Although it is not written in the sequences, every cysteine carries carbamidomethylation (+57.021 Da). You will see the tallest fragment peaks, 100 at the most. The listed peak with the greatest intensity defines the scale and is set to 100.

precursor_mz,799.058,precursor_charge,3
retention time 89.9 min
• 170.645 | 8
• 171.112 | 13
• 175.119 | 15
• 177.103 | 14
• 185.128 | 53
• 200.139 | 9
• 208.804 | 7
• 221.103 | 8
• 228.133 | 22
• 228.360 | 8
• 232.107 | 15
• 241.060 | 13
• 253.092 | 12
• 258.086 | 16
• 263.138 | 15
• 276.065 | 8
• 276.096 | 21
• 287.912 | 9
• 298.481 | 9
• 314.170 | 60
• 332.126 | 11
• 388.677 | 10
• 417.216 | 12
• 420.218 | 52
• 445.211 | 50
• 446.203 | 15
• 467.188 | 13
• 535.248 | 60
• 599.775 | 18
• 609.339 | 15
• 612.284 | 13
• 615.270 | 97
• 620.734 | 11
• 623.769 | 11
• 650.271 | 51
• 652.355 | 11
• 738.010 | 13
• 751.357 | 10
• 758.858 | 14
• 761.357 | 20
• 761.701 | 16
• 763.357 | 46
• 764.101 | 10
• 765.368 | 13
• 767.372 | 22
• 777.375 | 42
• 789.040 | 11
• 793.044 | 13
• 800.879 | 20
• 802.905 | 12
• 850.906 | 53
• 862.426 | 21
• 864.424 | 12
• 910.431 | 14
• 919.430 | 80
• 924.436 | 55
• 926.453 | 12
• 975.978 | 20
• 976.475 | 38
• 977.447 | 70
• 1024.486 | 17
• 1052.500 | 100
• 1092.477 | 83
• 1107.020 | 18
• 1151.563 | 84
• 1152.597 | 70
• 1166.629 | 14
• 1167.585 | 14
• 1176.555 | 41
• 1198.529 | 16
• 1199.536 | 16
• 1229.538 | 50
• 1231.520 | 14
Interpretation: IAEMIHTASLVHDDVIDDASSR [99%]
Modified residues: none
Molecular formula: C100H163N29O37S
Calculated monoisotopic mass: 2394.1485 Da
Backbone bonds with an ion: 15 of 21
Source protein: All trans-polyprenyl-diphosphate synthase PDSS1 (PDSS1, Q5T2R2)
Organism: Homo sapiens
Observed mass: 2394.152 Da
Order not fixed by the main ion series: T7-V11, A19-S21
Identified fragments: 175.119 is y1; 185.128 is b2; 253.092 is internal HD; 314.170 is b3; 332.126 is internal AEM; 417.216 is a4; 420.218 is y4; 445.211 is b4; 467.188 is internal VHDD; 535.248 is y5; 615.270 is y11++; 650.271 is y6; 761.357 is y21+++; 763.357 is y7; 767.372 is b14++; 793.044 is p-H2O+++; 850.906 is y16++; 862.426 is y8; 910.431 is y17-H2O++; 919.430 is y17++; 975.978 is y18++; 976.475 is y18++ 13C; 977.447 is y9; 1092.477 is y10; 1166.629 is b11; 1229.538 is y11

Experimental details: The sample derives from Homo sapiens. Acquired with HCD fragmentation.